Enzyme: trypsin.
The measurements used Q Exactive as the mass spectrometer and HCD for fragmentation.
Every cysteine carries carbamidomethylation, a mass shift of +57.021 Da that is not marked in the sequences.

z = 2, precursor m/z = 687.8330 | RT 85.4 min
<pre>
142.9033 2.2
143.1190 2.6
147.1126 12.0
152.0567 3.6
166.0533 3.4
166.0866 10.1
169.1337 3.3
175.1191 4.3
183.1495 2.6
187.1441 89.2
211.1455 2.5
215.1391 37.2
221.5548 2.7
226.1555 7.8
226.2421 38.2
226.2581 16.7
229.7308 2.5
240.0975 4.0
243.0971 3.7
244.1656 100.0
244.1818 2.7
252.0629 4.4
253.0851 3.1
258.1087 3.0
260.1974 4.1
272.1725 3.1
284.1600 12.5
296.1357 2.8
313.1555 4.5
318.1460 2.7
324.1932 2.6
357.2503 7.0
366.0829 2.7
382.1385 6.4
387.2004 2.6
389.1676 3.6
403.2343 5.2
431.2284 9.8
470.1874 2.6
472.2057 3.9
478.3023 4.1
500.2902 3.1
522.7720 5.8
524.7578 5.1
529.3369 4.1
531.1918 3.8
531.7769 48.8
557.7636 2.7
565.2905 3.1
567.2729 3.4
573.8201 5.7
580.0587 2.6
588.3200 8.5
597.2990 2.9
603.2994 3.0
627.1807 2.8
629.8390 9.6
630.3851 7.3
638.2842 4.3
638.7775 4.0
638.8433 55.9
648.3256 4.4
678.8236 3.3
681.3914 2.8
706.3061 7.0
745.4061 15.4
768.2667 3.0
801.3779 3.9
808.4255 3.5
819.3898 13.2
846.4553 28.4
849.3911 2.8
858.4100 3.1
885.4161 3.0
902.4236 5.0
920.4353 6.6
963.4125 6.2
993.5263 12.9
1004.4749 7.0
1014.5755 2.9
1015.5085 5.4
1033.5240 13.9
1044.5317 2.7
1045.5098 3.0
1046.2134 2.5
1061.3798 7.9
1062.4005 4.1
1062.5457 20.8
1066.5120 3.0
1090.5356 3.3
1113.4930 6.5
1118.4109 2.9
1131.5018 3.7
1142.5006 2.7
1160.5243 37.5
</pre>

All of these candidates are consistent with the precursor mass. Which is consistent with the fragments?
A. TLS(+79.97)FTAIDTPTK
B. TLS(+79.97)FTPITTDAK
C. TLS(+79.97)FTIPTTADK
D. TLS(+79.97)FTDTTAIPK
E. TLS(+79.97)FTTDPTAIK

Which one? D, TLS(+79.97)FTDTTAIPK.

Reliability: 99%
Fragment matches: 147.11 is y1, 183.15 is IP-CO internal, 187.14 is a2, 211.15 is IP internal, 215.14 is b2, 226.16 is y2-H2O, 244.17 is y2, 284.16 is b3-H3PO4, 357.25 is y3, 382.14 is b3, 389.17 is DTTA internal, 431.23 is b4-H3PO4, 529.34 is y5, 531.78 is y10-H3PO4(2+), 588.32 is y11-H3PO4(2+), 630.39 is y6, 638.84 is precursor-H3PO4(2+), 678.82 is precursor-H2O(2+), 745.41 is y7, 846.46 is y8, 849.39 is b8-H3PO4, 920.44 is b9-H3PO4, 993.53 is y9, 1033.52 is b10-H3PO4, 1062.55 is y10-H3PO4, 1113.49 is b10-H2O, 1131.50 is b10, 1142.50 is y10-H2O, 1160.52 is y10